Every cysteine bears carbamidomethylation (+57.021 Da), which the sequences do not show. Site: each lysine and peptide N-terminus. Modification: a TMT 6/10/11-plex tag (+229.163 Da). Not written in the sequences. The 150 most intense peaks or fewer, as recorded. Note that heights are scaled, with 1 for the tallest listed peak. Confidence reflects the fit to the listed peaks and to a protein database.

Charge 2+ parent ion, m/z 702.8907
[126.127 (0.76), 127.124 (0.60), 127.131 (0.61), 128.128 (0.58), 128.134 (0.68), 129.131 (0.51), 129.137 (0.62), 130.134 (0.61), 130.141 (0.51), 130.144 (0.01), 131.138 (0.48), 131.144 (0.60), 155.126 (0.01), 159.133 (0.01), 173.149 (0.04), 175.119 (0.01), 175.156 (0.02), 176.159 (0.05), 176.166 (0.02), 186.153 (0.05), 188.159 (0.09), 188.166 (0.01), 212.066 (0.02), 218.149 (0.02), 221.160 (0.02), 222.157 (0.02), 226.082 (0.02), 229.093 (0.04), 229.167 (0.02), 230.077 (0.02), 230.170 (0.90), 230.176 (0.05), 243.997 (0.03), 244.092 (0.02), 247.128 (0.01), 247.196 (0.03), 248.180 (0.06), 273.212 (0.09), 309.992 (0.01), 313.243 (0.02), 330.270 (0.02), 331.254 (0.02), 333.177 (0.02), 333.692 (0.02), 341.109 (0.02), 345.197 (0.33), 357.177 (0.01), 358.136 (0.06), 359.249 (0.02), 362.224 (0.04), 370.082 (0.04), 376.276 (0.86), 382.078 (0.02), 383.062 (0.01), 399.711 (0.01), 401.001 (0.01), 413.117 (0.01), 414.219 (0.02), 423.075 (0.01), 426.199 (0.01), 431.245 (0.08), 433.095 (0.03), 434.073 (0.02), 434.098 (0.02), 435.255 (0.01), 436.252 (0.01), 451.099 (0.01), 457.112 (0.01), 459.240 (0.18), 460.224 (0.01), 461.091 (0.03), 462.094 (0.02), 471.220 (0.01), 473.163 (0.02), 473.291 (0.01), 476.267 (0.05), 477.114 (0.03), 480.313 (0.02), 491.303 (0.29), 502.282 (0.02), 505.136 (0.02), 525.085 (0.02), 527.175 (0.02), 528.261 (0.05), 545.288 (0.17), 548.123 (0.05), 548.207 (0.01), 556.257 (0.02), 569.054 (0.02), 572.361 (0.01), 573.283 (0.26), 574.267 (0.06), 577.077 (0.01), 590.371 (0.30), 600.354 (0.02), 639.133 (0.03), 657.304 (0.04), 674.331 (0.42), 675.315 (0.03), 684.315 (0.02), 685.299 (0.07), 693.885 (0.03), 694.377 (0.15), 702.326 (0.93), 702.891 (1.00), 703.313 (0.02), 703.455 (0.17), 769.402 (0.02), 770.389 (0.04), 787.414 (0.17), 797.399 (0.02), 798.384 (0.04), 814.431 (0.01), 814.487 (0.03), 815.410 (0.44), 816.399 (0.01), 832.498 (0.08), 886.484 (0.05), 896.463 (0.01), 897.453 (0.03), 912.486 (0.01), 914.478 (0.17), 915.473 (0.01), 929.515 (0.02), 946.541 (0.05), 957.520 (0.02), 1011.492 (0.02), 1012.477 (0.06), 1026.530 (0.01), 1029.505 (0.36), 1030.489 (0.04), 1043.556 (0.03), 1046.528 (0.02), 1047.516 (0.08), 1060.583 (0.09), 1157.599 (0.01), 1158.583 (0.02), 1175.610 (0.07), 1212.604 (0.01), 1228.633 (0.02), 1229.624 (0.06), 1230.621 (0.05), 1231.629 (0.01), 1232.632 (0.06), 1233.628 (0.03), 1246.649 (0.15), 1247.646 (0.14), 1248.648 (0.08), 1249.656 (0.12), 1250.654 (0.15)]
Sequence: DNNEIVDK (secure)
Formula: C54[13C]8H103N13[15N]2O21; Calculated monoisotopic mass: 1403.7662 Da; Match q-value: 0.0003; Protein: Active breakpoint cluster region-related protein (Abr, A0A0G2JTR4); Residues: 582-589; Species: Rattus norvegicus; Observed mass: 1403.767 Da
Annotation:
126.13  reporter ion
127.12  reporter ion
127.13  reporter ion
128.13  reporter ion
128.13  reporter ion
129.13  reporter ion
129.14  reporter ion
130.13  reporter ion
130.14  reporter ion
130.14  reporter ion
131.14  reporter ion
131.14  reporter ion
226.08  internal NE-H2O
229.09  internal NN
230.17  whole tag
244.09  internal NE
345.20  b1
357.18  internal NEI
358.14  internal NNE
359.25  y1-NH3
376.28  y1
431.25  a2
459.24  b2
471.22  internal NNEI
473.29  y2-H2O
491.30  y2
545.29  a3
556.26  b3-NH3
572.36  y3-H2O
573.28  b3
590.37  y3
684.32  b4-H2O
685.30  b4-NH3
693.89  precursor-H2O++
694.38  precursor-NH3++
702.89  precursor++
787.41  a5
797.40  b5-H2O
798.38  b5-NH3
814.49  y5-H2O
815.41  b5
832.50  y5
886.48  a6
896.46  b6-H2O
897.45  b6-NH3
914.48  b6
929.52  y6-NH3
946.54  y6
1011.49  b7-H2O
1012.48  b7-NH3
1029.51  b7
1043.56  y7-NH3
1060.58  y7

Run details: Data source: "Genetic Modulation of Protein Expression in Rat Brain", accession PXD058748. The material is from Rattus norvegicus. Sample details: material: whole brain. The proteins underwent trypsin digestion. Fragmentation was carried out by HCD, with Orbitrap Fusion as the instrument.